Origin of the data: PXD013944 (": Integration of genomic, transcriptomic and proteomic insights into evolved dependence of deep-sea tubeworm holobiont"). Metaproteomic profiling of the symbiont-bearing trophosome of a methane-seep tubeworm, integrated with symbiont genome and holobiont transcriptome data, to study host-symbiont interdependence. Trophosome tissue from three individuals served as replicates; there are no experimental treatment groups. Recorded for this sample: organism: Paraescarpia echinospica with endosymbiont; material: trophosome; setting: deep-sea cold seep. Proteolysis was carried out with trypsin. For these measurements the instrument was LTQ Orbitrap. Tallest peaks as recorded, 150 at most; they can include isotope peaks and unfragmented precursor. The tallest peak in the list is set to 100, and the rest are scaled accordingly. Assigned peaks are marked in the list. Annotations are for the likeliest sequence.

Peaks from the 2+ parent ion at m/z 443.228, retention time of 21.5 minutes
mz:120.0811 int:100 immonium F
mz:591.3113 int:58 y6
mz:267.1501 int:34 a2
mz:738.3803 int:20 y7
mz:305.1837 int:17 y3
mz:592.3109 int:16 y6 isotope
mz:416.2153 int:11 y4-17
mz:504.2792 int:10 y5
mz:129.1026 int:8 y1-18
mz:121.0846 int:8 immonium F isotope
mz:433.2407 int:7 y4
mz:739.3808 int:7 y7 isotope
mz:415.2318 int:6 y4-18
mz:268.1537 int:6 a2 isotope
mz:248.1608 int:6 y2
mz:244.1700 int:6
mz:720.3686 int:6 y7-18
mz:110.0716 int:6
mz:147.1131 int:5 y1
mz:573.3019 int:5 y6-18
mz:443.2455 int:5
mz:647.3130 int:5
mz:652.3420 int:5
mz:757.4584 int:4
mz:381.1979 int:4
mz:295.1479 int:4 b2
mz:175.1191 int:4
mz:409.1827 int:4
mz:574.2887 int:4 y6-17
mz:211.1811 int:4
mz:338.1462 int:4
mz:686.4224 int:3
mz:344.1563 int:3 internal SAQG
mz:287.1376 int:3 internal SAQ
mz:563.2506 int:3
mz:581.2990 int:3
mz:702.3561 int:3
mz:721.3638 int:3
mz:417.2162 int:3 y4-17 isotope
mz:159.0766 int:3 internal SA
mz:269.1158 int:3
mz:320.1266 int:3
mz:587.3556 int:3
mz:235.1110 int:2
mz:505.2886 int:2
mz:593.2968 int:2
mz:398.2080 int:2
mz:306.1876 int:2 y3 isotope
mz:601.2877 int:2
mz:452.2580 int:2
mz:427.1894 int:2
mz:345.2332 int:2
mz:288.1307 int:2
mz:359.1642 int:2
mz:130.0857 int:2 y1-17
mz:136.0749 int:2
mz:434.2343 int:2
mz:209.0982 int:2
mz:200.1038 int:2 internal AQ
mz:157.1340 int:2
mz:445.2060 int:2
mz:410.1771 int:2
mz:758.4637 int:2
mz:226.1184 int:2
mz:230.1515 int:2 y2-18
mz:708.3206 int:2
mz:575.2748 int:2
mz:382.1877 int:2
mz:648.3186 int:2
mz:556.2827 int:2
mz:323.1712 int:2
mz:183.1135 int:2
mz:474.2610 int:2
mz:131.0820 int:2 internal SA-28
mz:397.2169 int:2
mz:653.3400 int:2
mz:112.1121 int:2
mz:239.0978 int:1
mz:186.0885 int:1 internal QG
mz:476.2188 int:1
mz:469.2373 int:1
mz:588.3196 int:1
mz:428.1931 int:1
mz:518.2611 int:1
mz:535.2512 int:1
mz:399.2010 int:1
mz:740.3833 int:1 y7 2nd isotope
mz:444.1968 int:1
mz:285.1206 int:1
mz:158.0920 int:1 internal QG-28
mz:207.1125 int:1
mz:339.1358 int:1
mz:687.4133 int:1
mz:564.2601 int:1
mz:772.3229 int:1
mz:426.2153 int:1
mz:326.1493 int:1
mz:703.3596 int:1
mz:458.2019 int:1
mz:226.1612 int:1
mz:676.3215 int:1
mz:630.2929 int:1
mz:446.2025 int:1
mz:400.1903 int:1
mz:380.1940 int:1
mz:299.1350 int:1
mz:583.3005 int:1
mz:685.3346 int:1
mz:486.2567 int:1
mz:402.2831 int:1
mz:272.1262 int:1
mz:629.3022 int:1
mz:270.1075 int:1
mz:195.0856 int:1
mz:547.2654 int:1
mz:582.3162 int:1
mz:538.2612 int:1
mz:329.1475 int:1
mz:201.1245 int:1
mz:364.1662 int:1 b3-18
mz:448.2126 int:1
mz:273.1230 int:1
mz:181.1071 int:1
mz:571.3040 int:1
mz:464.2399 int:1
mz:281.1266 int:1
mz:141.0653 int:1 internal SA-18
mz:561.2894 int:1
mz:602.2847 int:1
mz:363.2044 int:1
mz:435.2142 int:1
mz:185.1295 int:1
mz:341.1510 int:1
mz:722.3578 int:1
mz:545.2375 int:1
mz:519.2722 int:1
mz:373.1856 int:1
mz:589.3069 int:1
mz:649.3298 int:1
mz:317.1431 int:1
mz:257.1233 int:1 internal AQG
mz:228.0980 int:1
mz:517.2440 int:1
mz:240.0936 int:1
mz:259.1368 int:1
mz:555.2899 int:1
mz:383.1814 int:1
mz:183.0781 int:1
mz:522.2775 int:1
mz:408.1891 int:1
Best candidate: FFSAQGTK
Reliability: 0.99
Runners-up: none
Elemental formula: C41H60N10O12; Monoisotopic mass: 884.4392 Da; Bonds covered: 7 of 7; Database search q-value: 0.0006; Neutral mass: 884.441 Da; Order taken from the database: none